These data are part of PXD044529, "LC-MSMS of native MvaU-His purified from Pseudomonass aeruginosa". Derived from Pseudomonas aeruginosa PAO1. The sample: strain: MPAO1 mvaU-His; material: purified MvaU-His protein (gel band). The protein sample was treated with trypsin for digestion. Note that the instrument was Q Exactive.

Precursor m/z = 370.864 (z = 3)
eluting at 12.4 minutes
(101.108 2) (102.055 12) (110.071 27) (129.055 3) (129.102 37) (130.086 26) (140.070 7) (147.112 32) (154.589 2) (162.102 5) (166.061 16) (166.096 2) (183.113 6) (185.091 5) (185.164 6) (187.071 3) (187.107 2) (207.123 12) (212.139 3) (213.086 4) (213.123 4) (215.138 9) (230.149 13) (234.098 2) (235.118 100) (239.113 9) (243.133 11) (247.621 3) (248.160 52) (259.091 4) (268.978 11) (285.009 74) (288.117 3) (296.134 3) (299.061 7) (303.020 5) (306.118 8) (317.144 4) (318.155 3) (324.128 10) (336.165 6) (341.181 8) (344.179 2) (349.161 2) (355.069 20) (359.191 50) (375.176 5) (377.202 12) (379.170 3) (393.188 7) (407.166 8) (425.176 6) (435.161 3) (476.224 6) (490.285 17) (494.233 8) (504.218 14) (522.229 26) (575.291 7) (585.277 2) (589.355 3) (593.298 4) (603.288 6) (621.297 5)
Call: PHTGEVIETK
Estimated confidence: high
Modifications: none
Molecular formula: C48H79N13O17
Theoretical neutral mass: 1109.5717 Da
Bonds covered: 8 of 9
Protein match: MvaT (mvaT, Q9HW86)
Termini: one end was not made by the enzyme
Assigned peaks: K immonium (101.11), E immonium (102.06), H immonium (110.07), y1-H2O (129.10), y1-NH3 (130.09), y1 (147.11), int GE (187.07), a2 (207.12), int IE-CO (215.14), y2-H2O (230.15), b2 (235.12), int HT (239.11), int IE (243.13), y2 (248.16), int TGE (288.12), int HTG (296.13), b3-H2O (318.16), b3 (336.17), int IET (344.18), y3-H2O (359.19), b4-H2O (375.18), y3 (377.20), b4 (393.19), int HTGE (425.18), y4 (490.29), a5 (494.23), b5-H2O (504.22), b5 (522.23), y5 (589.36), a6 (593.30), b6-H2O (603.29), b6 (621.30)